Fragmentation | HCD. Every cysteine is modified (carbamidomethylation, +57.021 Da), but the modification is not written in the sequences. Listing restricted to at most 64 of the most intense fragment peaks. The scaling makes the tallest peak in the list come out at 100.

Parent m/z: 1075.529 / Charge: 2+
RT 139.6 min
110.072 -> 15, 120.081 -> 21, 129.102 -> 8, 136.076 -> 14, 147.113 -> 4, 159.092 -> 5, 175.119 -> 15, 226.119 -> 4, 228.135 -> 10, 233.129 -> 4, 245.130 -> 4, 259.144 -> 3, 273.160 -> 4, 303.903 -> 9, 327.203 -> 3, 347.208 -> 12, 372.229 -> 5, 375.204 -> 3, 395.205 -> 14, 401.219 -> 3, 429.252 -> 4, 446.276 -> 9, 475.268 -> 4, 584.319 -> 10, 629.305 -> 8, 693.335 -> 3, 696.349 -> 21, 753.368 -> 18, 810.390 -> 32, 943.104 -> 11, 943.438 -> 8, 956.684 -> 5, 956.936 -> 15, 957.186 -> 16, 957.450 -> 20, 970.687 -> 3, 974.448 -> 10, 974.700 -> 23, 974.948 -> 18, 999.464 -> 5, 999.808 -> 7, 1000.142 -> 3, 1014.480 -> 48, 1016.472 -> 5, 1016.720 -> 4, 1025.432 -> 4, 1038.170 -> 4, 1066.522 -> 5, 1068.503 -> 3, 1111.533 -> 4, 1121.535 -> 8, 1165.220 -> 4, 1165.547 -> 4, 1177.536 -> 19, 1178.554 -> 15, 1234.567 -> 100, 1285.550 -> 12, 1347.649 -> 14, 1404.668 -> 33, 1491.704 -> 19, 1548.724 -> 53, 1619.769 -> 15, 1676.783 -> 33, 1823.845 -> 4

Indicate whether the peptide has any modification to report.
No reportable modification.

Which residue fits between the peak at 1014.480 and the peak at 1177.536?
The difference is 163.056, which corresponds to tyrosine (Y), residue mass 163.063.

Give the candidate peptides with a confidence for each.
* VGLGFGAGSGIGYGFGGPGFGYR (99%)

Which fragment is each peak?
120.081: F immonium
129.102: a2
136.076: Y immonium
175.119: y1
228.135: internal-GLG
327.203: b4
375.204: internal-GLGF
395.205: y3
584.319: b7-H2O
696.349: y6
753.368: y7
810.390: y8
957.450: y9
1014.480: y10
1066.522: p-H2O^2
1177.536: y11
1234.567: y12
1347.649: y13
1404.668: y14
1491.704: y15
1548.724: y16
1619.769: y17
1676.783: y18
1823.845: y19

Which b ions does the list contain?
b4.

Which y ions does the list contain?
y1, y3, y6, y7, y8, y9, y10, y11, y12, y13, y14, y15, y16, y17, y18 and y19.

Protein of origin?
Keratin, type II cuticular Hb4 (KRT84, Q9NSB2), residues 103 to 125.